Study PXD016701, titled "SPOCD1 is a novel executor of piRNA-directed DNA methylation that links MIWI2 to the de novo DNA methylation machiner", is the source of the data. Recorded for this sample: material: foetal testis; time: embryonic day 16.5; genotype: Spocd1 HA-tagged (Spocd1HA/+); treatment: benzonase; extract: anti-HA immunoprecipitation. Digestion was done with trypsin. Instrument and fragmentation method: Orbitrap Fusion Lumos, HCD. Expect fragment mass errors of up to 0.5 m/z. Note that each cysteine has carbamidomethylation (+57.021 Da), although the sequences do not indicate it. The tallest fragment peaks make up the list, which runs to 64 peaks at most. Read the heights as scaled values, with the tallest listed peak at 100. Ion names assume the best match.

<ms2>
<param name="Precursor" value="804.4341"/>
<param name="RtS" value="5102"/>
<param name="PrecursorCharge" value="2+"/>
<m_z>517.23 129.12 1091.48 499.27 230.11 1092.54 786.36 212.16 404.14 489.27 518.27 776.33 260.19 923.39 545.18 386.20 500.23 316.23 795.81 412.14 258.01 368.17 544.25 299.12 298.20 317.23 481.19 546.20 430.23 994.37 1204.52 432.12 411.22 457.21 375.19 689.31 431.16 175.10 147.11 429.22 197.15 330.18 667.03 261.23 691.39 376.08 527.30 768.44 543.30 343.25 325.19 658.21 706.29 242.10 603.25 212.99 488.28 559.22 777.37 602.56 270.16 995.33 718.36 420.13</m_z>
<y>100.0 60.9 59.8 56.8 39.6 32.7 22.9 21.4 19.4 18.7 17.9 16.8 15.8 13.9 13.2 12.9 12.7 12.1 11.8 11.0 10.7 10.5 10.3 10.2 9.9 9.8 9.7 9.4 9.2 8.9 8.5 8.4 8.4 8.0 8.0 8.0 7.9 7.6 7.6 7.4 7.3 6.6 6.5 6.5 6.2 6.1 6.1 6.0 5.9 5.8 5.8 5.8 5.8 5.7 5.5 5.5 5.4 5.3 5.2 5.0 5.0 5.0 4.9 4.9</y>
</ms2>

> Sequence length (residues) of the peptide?
15 residues.

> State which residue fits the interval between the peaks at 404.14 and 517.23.
The interval measures 113.09 and matches leucine or isoleucine (L/I), residue mass 113.08.

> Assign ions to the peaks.
a2 (147.11) | b3-H2O (258.01) | b4-H2O (386.20) | b4 (404.14) | y3 (420.13) | a5 (489.27) | b5-H2O (499.27) | b5 (517.23) | b5+i (518.27) | y12²⁺ (667.03) | y6 (689.31) | y7 (776.33) | y7+i (777.37) | y8 (923.39) | y9 (994.37) | y9+i (995.33) | y10 (1091.48) | y10+i (1092.54) | y11 (1204.52)

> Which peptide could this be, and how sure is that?
SSTKLPAFSGVIMNR
Probability: 99%
Other contenders: none

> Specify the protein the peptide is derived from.
SPOC domain-containing protein 1 (Spocd1, B1ASB6), residues 624 to 638.

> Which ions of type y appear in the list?
y3, y6, y7, y8, y9, y10, y11 and y12.

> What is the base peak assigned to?
Ion b5 is the peak at m/z 517.23: the first 5 residues (SSTKL), charge 1+.